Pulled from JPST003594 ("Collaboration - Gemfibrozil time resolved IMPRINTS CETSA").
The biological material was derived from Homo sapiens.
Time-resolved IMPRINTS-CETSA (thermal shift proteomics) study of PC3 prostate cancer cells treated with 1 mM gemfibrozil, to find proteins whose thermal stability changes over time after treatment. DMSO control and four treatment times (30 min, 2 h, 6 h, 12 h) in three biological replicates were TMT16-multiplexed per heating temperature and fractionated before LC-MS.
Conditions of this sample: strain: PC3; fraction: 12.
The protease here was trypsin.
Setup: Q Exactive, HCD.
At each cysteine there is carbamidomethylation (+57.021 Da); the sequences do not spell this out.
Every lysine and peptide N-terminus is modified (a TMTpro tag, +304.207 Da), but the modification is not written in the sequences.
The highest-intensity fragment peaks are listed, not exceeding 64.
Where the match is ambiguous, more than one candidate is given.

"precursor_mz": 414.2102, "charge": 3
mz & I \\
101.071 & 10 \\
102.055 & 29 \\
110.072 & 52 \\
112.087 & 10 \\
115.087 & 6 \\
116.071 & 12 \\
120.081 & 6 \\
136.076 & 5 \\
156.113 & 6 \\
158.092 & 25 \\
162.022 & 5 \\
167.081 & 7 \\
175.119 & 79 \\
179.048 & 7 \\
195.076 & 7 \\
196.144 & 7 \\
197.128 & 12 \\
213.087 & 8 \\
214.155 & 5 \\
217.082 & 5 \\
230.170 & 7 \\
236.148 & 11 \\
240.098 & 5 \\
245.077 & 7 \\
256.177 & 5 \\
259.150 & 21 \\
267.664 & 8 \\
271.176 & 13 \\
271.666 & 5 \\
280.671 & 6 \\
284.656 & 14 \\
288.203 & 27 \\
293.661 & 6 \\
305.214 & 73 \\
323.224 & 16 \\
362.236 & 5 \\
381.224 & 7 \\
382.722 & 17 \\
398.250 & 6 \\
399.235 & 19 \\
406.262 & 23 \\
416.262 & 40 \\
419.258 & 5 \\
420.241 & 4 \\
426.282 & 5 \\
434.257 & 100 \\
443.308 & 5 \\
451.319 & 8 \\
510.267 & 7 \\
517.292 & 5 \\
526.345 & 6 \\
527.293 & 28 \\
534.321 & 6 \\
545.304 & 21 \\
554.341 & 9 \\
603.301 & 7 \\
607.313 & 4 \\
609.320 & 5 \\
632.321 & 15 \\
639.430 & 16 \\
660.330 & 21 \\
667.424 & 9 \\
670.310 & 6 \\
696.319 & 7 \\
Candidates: {"EM[+15.9949]DEQIR": "firm, 99%"}
Mods: oxidation on M2
Chemical formula: C44[13C]7H86N12[15N]2O19S
Theoretical neutral mass: 1239.6090 Da
Intensity explained: 60%
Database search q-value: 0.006
Measured neutral mass: 1239.609 Da
Stretches of unproven order: none
Annotated peaks: 175.12: y1, 288.20: y2, 416.26: y3, 545.30: y4, 660.33: y5, 434.26: b1, 696.32: b3, 158.09: y1-NH3, 271.18: y2-NH3, 398.25: y3-H2O, 399.24: y3-NH3, 527.29: y4-H2O, 517.29: b2-CH4SO, 632.32: b3-CH4SO, 406.26: a1, 217.08: int DE-CO, 245.08: int DE, 101.07: immonium Q, 102.06: immonium E, 112.09: immonium R-NH3, 305.21: intact tag